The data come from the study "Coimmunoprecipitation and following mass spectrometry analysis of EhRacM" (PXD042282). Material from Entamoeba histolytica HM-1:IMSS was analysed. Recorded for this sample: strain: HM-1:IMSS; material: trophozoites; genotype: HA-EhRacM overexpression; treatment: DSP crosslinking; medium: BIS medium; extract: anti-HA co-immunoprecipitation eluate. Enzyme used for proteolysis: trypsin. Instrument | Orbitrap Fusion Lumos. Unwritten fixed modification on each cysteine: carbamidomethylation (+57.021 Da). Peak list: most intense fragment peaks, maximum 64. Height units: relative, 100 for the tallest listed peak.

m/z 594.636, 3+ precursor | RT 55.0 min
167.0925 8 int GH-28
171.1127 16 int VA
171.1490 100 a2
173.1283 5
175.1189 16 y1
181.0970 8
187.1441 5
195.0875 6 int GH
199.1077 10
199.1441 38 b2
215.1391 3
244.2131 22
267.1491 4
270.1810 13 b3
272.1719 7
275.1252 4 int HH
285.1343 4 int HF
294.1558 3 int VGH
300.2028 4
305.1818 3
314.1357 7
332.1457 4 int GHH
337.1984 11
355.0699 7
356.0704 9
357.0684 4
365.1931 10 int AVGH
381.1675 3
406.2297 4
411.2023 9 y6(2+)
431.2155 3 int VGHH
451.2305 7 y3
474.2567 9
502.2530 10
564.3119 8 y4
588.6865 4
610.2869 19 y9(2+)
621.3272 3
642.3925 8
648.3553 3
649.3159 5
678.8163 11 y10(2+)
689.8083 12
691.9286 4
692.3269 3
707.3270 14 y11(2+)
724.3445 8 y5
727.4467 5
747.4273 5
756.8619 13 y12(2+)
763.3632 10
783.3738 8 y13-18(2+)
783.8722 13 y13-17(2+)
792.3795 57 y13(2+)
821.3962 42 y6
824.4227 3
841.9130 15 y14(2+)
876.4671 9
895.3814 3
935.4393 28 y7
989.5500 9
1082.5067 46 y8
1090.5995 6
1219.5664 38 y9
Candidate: VVAVGHHFNPCLFER
Probability: 99%
Other contenders: none in contention
Calculated mass: 1780.8831 Da; Intensity explained: 71%; Bond coverage: 13 of 14